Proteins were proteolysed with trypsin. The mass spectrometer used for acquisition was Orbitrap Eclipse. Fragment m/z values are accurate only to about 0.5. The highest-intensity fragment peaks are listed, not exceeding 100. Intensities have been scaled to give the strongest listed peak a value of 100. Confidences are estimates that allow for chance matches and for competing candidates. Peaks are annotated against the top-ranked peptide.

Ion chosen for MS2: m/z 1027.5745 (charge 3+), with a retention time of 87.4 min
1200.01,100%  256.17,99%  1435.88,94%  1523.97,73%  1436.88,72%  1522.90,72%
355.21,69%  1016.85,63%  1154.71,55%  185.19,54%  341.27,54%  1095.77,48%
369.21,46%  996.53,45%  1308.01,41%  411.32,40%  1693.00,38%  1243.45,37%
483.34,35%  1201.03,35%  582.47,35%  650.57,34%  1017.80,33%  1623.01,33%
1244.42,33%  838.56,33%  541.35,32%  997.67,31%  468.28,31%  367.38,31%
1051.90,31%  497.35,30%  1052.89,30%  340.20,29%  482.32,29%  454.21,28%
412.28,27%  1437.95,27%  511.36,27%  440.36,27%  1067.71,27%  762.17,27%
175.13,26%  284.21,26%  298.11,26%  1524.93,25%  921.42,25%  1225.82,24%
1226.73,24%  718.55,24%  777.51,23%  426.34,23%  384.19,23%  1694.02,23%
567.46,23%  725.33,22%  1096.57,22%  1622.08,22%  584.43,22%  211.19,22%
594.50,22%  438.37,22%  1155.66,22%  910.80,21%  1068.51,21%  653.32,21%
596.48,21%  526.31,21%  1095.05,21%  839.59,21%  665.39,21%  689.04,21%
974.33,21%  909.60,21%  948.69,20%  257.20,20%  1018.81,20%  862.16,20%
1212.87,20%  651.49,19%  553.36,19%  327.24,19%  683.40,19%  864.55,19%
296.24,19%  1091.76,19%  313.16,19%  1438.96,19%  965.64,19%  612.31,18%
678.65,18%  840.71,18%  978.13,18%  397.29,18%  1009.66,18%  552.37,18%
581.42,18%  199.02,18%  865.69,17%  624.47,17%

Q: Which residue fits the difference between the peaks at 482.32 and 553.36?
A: The distance between the peaks is 71.04, which fits the residue mass of alanine (A), 71.04.

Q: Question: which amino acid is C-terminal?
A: That is arginine (R).

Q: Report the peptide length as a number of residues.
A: Number of residues: 33.

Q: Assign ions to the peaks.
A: y1 (175.13); y3 (411.32); y4 (482.32); y5 (553.36); y6 (650.57); y8 (838.56); y9 (909.60); y10 (996.53); y11 (1067.71); y12 (1154.71); y13 (1225.82); y15 (1435.88); y15(2+) (718.55); y16 (1522.90); y16(2+) (762.17); y17 (1622.08); y17(3+) (541.35); y18 (1693.00); y21(2+) (1016.85); y22(2+) (1051.90); y25(2+) (1200.01); y26(2+) (1243.45); b2 (185.19); b3 (256.17); b4 (369.21); b5 (468.28); b7 (596.48); b8 (683.40); b8-H2O (665.39); a5 or b10(2+) (440.36); y8+i (839.59); y10+i (997.67); y12+i (1155.66); y15+i (1436.88); y16+i (1523.97); y18+i (1694.02)

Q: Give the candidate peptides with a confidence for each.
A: IAALVGASPVVAPELAVSPLASASASTPAAHVR (prob. 0.99)

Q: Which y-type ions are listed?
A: y1, y3, y4, y5, y6, y8, y9, y10, y11, y12, y13, y15, y16, y17, y18, y21, y22, y25 and y26.